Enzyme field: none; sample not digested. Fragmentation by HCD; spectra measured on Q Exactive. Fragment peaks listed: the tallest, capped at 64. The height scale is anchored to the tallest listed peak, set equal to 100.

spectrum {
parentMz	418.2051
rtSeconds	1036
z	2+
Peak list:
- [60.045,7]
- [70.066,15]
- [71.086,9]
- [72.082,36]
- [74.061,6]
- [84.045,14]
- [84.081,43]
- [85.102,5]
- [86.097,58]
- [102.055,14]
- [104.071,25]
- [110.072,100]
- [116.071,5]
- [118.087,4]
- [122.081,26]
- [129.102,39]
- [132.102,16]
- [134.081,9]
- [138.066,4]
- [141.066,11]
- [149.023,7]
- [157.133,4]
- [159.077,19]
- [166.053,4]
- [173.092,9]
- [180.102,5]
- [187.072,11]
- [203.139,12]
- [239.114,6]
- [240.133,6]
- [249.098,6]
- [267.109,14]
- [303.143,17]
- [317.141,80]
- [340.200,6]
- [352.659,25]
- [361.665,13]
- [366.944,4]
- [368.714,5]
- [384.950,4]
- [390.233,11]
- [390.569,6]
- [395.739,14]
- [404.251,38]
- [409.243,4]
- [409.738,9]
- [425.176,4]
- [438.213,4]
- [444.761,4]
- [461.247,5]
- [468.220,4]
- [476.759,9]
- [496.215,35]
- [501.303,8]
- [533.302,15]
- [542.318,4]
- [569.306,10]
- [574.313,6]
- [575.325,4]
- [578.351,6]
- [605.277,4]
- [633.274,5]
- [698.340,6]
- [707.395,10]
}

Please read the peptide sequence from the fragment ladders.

A precursor at m/z 418.2051 with charge 2+ means a neutral mass of 834.396 Da.

Reading the y ions from the C-terminus, with water plus a proton (19.018) as the start:
y1 132.102: +113.084 = L/I
y2 203.139: +71.037 = A
y3 340.200: +137.061 = H
y ion 569.306: +229.106 = maybe Q + T; order not shown
y ion 698.340: +129.034 = E
The whole peptide (MH+) lies 137.06 above the last y ion, matching H

Beginning at a proton (1.007), read the b ions from the N-terminus:
b2 267.109: +266.102 = maybe E + H; order not shown
b4 425.176: +158.067 = maybe A + S, or G + T; order not shown
b5 496.215: +71.039 = A
b6 633.274: +137.059 = H
(MH+ - H2O) less the final b ion: 184.12 = maybe A + L/I; order not shown

That gives HE[gap 158.067]AHAL; these steps do not settle the rest. L stands for leucine or isoleucine, which have the same mass.

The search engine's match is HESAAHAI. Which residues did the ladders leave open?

The gap of 158.067 is SA, calculated 158.069.
The whole peptide comes to 834.398 Da, against 834.396 measured.

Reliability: 99%
Fragment annotation:
* 60.045 = S immonium
* 84.045 = E-H2O immonium
* 86.097 = L/I immonium
* 102.055 = E immonium
* 110.072 = H immonium
* 132.102 = y1+
* 141.066 = int. SA-H2O
* 159.077 = int. SA
* 203.139 = y2+
* 239.114 = a2+
* 249.098 = b2-H2O+
* 267.109 = b2+
* 317.141 = b6++
* 340.200 = y3+
* 352.659 = b7++
* 425.176 = b4+
* 468.220 = a5+
* 496.215 = b5+
* 569.306 = y6+
* 605.277 = a6+
* 633.274 = b6+
* 698.340 = y7+